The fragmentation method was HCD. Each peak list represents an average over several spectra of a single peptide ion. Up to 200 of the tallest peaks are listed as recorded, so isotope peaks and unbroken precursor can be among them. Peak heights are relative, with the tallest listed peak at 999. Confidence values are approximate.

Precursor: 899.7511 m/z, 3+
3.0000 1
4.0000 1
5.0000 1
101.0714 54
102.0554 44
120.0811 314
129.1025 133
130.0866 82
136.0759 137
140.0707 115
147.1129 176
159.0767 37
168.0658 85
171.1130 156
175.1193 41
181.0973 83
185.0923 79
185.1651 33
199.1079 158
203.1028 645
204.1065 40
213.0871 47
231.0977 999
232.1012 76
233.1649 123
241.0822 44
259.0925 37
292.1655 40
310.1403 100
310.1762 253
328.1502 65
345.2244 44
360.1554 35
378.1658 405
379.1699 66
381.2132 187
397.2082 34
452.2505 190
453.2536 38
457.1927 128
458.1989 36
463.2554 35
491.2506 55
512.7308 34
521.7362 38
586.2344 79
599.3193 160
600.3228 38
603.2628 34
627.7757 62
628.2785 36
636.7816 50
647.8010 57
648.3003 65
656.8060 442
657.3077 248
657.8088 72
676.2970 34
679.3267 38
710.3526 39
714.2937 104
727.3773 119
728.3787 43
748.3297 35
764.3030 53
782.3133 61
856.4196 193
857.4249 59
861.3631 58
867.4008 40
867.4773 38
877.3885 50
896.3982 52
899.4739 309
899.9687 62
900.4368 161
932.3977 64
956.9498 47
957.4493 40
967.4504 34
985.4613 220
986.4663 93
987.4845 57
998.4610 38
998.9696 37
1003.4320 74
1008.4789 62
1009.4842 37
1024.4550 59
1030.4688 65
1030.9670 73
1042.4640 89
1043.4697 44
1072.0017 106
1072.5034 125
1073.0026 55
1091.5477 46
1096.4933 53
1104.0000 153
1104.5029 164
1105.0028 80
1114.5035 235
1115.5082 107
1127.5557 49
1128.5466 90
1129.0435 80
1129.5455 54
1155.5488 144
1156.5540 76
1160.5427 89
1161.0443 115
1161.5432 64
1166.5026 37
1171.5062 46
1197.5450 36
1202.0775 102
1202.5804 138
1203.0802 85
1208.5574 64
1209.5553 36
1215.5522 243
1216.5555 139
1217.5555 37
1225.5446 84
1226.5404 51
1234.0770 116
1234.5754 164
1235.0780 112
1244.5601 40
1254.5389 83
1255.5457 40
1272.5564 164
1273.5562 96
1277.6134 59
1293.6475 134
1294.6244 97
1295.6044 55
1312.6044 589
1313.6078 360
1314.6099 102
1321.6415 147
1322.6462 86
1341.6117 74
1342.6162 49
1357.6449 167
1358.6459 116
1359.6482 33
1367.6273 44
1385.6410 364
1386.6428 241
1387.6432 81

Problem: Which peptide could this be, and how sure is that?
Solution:
- TEFLFM[Oxidation]DRDTLPTEEEQFAAYK	99%

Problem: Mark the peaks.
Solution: 147.1129 y1+ | 310.1762 y2+ | 381.2132 y3+ | 452.2505 y4+ | 599.3193 y5+ | 727.3773 y6+ | 856.4196 y7+ | 985.4613 y8+ | 1114.5035 y9+ | 1215.5522 y10+ | 1312.6044 y11+ | 656.8060 y11++ | 956.9498 y16++ | 1030.4688 y17++ | 1104.0000 y18++ | 1160.5427 y19++ | 1234.0770 y20++ | 231.0977 b2+ | 378.1658 b3+ | 491.2506 b4+ | 1171.5062 b9+ | 1272.5564 b10+ | 636.7816 b10++ | 1385.6410 b11+ | 129.1025 y1-H2O+ | 130.0866 y1-NH3+ | 292.1655 y2-H2O+ | 710.3526 y6-NH3+ | 967.4504 y8-H2O+ | 1096.4933 y9-H2O+ | 1197.5450 y10-H2O+ | 647.8010 y11-H2O++ | 998.4610 y17-CH4SO++ | 1072.0017 y18-CH4SO++ | 1128.5466 y19-CH4SO++ | 1202.0775 y20-CH4SO++ | 213.0871 b2-H2O+ | 360.1554 b3-H2O+ | 1208.5574 b10-CH4SO+ | 1254.5389 b10-H2O+ | 627.7757 b10-H2O++ | 1321.6415 b11-CH4SO+ | 1367.6273 b11-H2O+ | 203.1028 a2+ | 463.2554 a4+ | 1244.5601 a10+ | 1357.6449 a11+ | 171.1130 internal-PT-CO | 181.0973 internal-PT-H2O | 199.1079 internal-PT | 241.0822 internal-EE-H2O | 259.0925 internal-EE | 310.1403 internal-PTE-H2O | 328.1502 internal-PTE | 457.1927 internal-PTEE | 586.2344 internal-PTEEE | 714.2937 internal-PTEEEQ | 101.0714 immonium Q | 102.0554 immonium E | 120.0811 immonium F | 136.0759 immonium Y | 204.1065 a2+ isotope | 232.1012 b2+ isotope | 379.1699 b3+ isotope | 453.2536 y4+ isotope | 458.1989 internal-PTEE isotope | 600.3228 y5+ isotope | 628.2785 b10-H2O++ isotope | 648.3003 y11-H2O++ isotope | 657.3077 y11++ isotope | 657.8088 y11++ 2nd isotope | 728.3787 y6+ isotope | 857.4249 y7+ isotope | 957.4493 y16++ isotope | 986.4663 y8+ isotope | 987.4845 y8+ 2nd isotope | 998.9696 y17-CH4SO++ isotope | 1030.9670 y17++ isotope | 1072.5034 y18-CH4SO++ isotope | 1073.0026 y18-CH4SO++ 2nd isotope | 1104.5029 y18++ isotope | 1105.0028 y18++ 2nd isotope | 1115.5082 y9+ isotope | 1129.0435 y19-CH4SO++ isotope | 1129.5455 y19-CH4SO++ 2nd isotope | 1161.0443 y19++ isotope | 1161.5432 y19++ 2nd isotope | 1202.5804 y20-CH4SO++ isotope | 1203.0802 y20-CH4SO++ 2nd isotope | 1209.5553 b10-CH4SO+ isotope | 1216.5555 y10+ isotope | 1217.5555 y10+ 2nd isotope | 1234.5754 y20++ isotope | 1235.0780 y20++ 2nd isotope | 1255.5457 b10-H2O+ isotope | 1273.5562 b10+ isotope | 1313.6078 y11+ isotope | 1314.6099 y11+ 2nd isotope | 1322.6462 b11-CH4SO+ isotope | 1358.6459 a11+ isotope | 1359.6482 a11+ 2nd isotope | 1386.6428 b11+ isotope | 1387.6432 b11+ 2nd isotope

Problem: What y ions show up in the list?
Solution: y1, y2, y3, y4, y5, y6, y7, y8, y9, y10, y11, y16, y17, y18, y19 and y20.